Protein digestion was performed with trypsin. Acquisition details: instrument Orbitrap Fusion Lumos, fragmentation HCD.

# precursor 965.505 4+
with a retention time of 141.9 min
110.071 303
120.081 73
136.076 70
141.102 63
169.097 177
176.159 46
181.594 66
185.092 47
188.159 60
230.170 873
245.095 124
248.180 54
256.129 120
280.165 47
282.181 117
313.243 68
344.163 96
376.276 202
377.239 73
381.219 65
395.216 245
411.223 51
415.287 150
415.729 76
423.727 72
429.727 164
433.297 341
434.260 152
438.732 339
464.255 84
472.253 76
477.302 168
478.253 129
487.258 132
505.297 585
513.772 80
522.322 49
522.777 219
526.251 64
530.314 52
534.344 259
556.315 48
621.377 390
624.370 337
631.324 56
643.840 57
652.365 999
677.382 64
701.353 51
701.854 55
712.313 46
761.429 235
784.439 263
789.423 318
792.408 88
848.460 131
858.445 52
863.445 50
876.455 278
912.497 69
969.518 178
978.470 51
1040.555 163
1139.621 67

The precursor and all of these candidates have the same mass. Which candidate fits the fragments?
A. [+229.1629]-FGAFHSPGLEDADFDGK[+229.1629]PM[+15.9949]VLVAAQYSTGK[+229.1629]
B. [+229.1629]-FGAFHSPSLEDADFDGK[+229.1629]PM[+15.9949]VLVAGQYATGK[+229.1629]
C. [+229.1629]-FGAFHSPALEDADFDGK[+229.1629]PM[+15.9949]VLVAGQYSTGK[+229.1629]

C, peptide [+229.1629]-FGAFHSPALEDADFDGK[+229.1629]PM[+15.9949]VLVAGQYSTGK[+229.1629]. Number of matched b and y ions: 15 for A, 12 for B and 22 for C.

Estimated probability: 99%
Fragment annotation:
- 376.276: y1
- 433.297: y2
- 534.344: y3
- 621.377: y4
- 784.439: y5
- 912.497: y6
- 969.518: y7
- 1040.555: y8
- 1139.621: y9
- 858.445: y20+++
- 377.239: b1
- 434.260: b2
- 505.297: b3
- 652.365: b4
- 789.423: b5
- 395.216: b5++
- 876.455: b6
- 438.732: b6++
- 487.258: b7++
- 522.777: b8++
- 643.840: b10++
- 701.353: b11++
- 415.287: y2-H2O
- 429.727: b6-H2O++
- 478.253: b7-H2O++
- 513.772: b8-H2O++
- 477.302: a3
- 624.370: a4
- 761.429: a5
- 848.460: a6
- 141.102: PA-CO internal
- 169.097: PA internal
- 185.092: SP internal
- 245.095: PM[+15.9949] internal
- 256.129: SPA internal
- 282.181: PAL internal
- 344.163: PM[+15.9949]V internal
- 411.223: PALE internal
- 526.251: PALED internal
- 530.314: DGK[+229.1629] internal
- 556.315: PM[+15.9949]VLV internal
- 677.382: FDGK[+229.1629] internal
- 110.071: immonium H
- 120.081: immonium F
- 136.076: immonium Y
- 230.170: cleaved tag
- 701.854: b11++ isotope